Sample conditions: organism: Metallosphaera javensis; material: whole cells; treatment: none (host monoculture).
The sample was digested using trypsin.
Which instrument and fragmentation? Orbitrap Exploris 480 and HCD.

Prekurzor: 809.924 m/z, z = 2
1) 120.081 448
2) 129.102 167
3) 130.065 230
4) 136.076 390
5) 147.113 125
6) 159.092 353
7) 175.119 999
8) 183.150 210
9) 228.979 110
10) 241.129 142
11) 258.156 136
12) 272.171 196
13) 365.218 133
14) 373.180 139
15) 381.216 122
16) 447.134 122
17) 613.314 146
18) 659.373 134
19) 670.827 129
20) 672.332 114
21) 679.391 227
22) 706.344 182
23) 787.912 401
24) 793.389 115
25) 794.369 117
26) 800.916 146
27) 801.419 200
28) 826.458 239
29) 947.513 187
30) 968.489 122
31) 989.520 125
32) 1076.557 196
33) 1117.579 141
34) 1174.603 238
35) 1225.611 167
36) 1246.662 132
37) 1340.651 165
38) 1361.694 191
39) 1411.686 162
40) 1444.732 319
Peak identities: 175.119 is y1 +R | 947.513 is y9 | 1076.557 is y10 +E | 1246.662 is y12 +AV | 1361.694 is y13 +D | 258.156 is b2 +TR | 373.180 is b3 +D | 672.332 is b6 +AVE | 1444.732 is b14 | 241.129 is b2-NH3 | 800.916 is parent-H2O²⁺ | 801.419 is parent-NH3²⁺
Putative peptide: TRDAVESAITTAIDR (prob. 0.90)
Monoisotopic mass: 1617.8322 Da
Share of listed intensity explained: 35%
Bonds covered: 5 of 14
Precursor neutral mass: 1617.833 Da
Order not shown by the fragments: T1-R2, A4-V5, S7-D14